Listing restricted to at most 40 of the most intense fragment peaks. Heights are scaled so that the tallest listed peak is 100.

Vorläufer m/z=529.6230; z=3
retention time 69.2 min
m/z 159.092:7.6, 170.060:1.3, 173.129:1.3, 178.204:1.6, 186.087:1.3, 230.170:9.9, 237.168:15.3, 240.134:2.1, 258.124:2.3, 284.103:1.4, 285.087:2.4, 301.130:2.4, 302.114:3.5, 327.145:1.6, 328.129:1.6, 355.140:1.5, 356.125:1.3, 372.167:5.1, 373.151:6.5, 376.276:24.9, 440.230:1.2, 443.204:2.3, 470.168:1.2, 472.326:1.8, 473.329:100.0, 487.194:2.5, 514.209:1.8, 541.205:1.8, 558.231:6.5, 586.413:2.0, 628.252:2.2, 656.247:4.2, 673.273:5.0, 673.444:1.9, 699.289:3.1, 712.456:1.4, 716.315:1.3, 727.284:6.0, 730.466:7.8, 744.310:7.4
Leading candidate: WDAWNALGSLPK(+229.16) 98%
Formula: C72[13C]4H112N17[15N]O19 | Monoisotopic mass: 1585.8456 Da | Error: +1.0 ppm | Bonds covered: 9 of 11 | Protein: Enoyl-CoA delta isomerase 2 (Eci2, Q9WUR2) | Taxon: Mus musculus | Stretches of unproven order: W1-D2, W4-N5
Fragment annotation:
m/z 159.092:7.6 [imm. W], 170.060:1.3 [?], 173.129:1.3 [?], 178.204:1.6 [?], 186.087:1.3 [NA internal], 230.170:9.9 [intact tag], 237.168:15.3 [y2²⁺], 240.134:2.1 [?], 258.124:2.3 [AW internal], 284.103:1.4 [b2-H2O], 285.087:2.4 [?], 301.130:2.4 [WN internal], 302.114:3.5 [b2], 327.145:1.6 [?], 328.129:1.6 [?], 355.140:1.5 [b3-H2O], 356.125:1.3 [?], 372.167:5.1 [AWN internal], 373.151:6.5 [b3], 376.276:24.9 [y1], 440.230:1.2 [?], 443.204:2.3 [AWNA internal], 470.168:1.2 [?], 472.326:1.8 [?], 473.329:100.0 [y2], 487.194:2.5 [DAWN internal], 514.209:1.8 [?], 541.205:1.8 [?], 558.231:6.5 [?], 586.413:2.0 [y3], 628.252:2.2 [?], 656.247:4.2 [b5-NH3], 673.273:5.0 [b5], 673.444:1.9 [y4], 699.289:3.1 [?], 712.456:1.4 [y5-H2O], 716.315:1.3 [a6], 727.284:6.0 [b6-NH3], 730.466:7.8 [y5], 744.310:7.4 [b6]

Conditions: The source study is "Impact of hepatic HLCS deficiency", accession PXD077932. The sample was sourced from Mus musculus. Recorded for this sample: run type: fraction series; material: liver; genotype: Hlcs floxed; time: 24 h fasted; tmt mix: eGFP-injected control and iCre-injected Hlcs liver knockout; fraction: 8. Peptides were produced with trypsin as the protease. Peptides were fragmented with HCD and the spectra were recorded on Orbitrap Fusion Lumos.